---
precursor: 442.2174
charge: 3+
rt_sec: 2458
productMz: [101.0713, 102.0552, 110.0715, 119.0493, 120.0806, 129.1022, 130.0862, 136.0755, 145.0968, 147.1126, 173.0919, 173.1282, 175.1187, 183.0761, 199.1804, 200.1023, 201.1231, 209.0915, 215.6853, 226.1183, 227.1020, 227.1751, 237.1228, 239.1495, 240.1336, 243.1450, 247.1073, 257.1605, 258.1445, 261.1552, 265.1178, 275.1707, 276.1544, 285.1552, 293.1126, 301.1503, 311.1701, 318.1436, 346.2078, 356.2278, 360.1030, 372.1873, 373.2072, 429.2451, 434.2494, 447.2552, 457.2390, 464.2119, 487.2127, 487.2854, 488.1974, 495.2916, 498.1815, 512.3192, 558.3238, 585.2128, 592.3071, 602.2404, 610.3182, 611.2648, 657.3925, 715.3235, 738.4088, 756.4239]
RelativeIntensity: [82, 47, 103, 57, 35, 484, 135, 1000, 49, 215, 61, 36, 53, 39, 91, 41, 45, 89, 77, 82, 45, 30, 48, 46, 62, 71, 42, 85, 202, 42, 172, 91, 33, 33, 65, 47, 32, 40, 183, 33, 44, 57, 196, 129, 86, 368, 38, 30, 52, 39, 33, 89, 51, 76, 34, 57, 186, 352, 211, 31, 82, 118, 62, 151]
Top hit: NKEDDLYTAQK (secure, 99%)
PTMs: none
Elemental formula: C56H89N15O22
Intensity explained: 71%
Cleavages seen: 9 of 10
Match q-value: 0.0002
Residues whose order the peaks leave open: N1-K2
Ions assigned: immonium Q 101.0713 | immonium E 102.0552 | y1-H2O 129.1022 | y1-NH3 130.0862 | immonium Y 136.0755 | int(TA-CO) 145.0968 | y1 147.1126 | int(TA) 173.0919 | int(AQ) 200.1023 | b2-NH3 226.1183 | int(YT-CO) 237.1228 | b2 243.1450 | int(YT-H2O) 247.1073 | y2-H2O 257.1605 | y2-NH3 258.1445 | int(YT) 265.1178 | y2 275.1707 | b5-NH3 2+ 293.1126 | int(TAQ) 301.1503 | y3 346.2078 | int(EDD) 360.1030 | b3 372.1873 | y4-H2O 429.2451 | y4 447.2552 | int(YTAQ) 464.2119 | b4 487.2127 | int(KEDD) 488.1974 | b5-NH3 585.2128 | y5-H2O 592.3071 | b5 602.2404 | y5 610.3182 | b6 715.3235

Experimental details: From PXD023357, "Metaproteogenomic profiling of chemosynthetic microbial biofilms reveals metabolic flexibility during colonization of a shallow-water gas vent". Sample details: organism: microbial mat metagenome (Epsilon- and Gammaproteobacteria); material: filamentous microbial biofilm; setting: shallow-water marine gas vent, about 3 m depth; extract: total protein, Laemmli buffer and urea, in-gel trypsin digest; method: label-free nanoLC-MS/MS, C18, Q Exactive HF, data-dependent acquisition. Proteins were digested with trypsin.